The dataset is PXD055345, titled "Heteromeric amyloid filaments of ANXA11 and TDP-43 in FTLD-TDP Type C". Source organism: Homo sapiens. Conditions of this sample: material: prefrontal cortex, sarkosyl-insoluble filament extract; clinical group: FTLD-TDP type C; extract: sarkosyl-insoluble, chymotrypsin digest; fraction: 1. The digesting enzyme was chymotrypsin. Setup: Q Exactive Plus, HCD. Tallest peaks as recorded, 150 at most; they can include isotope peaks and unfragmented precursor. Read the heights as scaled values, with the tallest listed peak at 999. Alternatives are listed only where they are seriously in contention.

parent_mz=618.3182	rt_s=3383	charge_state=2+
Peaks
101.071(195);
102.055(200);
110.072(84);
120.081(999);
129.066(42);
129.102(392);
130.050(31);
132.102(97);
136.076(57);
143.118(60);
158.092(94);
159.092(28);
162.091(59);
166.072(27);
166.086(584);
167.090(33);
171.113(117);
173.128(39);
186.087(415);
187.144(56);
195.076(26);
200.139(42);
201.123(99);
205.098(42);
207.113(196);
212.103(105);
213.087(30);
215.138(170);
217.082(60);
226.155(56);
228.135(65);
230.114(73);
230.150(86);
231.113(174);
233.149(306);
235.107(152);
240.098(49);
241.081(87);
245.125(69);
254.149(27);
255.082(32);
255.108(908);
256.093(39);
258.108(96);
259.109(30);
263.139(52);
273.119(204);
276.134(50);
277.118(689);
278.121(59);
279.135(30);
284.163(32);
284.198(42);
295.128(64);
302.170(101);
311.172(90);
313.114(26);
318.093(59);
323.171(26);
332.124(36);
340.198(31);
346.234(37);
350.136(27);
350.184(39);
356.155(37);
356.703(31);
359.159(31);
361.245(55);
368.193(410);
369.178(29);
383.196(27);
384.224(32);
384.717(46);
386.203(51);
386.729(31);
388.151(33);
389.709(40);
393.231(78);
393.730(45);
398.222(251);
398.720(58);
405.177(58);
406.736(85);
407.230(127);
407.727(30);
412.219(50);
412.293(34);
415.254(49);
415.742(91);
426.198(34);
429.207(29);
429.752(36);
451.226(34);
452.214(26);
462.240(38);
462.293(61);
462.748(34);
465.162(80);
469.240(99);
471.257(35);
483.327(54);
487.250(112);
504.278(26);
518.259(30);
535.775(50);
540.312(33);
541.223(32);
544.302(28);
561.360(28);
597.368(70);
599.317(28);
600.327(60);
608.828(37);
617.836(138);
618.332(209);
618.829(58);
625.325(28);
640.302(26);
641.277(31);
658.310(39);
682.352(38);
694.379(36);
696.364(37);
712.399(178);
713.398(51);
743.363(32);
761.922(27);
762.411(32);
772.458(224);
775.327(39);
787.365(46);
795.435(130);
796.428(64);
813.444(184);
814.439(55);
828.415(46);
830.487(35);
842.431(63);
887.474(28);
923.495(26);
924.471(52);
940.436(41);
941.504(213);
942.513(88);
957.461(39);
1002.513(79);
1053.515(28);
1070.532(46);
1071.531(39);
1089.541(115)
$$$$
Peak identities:
166.086 → y1 +F
295.128 → y2 +E
171.113 → b2 +LG
284.198 → b3 +I
412.293 → b4 +K
483.327 → b5 +A
597.368 → b6 +N
712.399 → b7 +D
356.703 → b7^2+
813.444 → b8 +T
407.230 → b8^2+
941.504 → b9 +Q
471.257 → b9^2+
1070.532 → b10 +E
535.775 → b10^2+
277.118 → y2-H2O
405.177 → y3-H2O
694.379 → b7-H2O
795.435 → b8-H2O
796.428 → b8-NH3
398.222 → b8-H2O^2+
923.495 → b9-H2O
924.471 → b9-NH3
462.748 → b9-NH3^2+
1053.515 → b10-NH3
143.118 → a2
429.207 → internal-KAND
101.071 → Q immonium
102.055 → E immonium
120.081 → F immonium
167.090 → y1 isotope
278.121 → y2-H2O isotope
398.720 → b8-H2O^2+ isotope
407.727 → b8^2+ isotope
713.398 → b7 isotope
942.513 → b9 isotope
1071.531 → b10 isotope
Candidate sequences:
* LGIKANDTQEF (0.99)
Formula: C54H86N14O19; Calculated monoisotopic mass: 1234.6194 Da; Bond coverage: 9 of 10; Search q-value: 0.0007; From protein: Dual specificity protein phosphatase 3 (DUSP3, P51452); Location: 86-96; Order taken from the database: L1-G2